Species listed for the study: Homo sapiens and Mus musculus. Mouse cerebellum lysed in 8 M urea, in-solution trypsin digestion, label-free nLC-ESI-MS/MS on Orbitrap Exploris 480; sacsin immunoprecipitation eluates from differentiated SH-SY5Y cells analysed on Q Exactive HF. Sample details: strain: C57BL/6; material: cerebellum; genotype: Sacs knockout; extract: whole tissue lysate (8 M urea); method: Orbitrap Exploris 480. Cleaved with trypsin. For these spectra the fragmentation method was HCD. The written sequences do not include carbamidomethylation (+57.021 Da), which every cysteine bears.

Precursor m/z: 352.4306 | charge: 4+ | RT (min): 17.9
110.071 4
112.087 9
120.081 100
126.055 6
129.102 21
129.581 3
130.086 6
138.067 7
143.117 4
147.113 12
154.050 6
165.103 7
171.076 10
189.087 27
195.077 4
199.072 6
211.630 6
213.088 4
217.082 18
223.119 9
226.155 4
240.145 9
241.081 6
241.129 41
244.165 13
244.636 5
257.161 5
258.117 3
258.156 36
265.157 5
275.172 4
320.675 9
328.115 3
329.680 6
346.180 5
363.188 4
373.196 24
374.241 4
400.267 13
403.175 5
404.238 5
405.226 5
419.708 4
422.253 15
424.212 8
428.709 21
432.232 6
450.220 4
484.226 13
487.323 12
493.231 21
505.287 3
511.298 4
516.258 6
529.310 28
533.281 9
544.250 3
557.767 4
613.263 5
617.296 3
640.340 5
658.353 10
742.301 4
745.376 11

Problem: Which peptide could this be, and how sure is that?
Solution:
* TRFQESEERPK | high

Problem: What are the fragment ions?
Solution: 147.11 y(1)+, 244.17 y(2)+, 400.27 y(3)+, 529.31 y(4)+, 265.16 y(4)++, 658.35 y(5)+, 329.68 y(5)++, 745.38 y(6)+, 373.20 y(6)++, 258.16 b(2)+, 129.58 b(2)++, 405.23 b(3)+, 533.28 b(4)+, 129.10 y(1)-H2O+, 130.09 y(1)-NH3+, 226.16 y(2)-H2O+, 511.30 y(4)-H2O+, 640.34 y(5)-H2O+, 320.68 y(5)-H2O++, 428.71 y(7)-H2O++, 493.23 y(8)-NH3++, 240.15 b(2)-H2O+, 241.13 b(2)-NH3+, 516.26 b(4)-NH3+, 505.29 a(4)+, 189.09 internal ES-CO, 199.07 internal ES-H2O, 217.08 internal ES, 112.09 imm(R-NH3), 120.08 imm(F)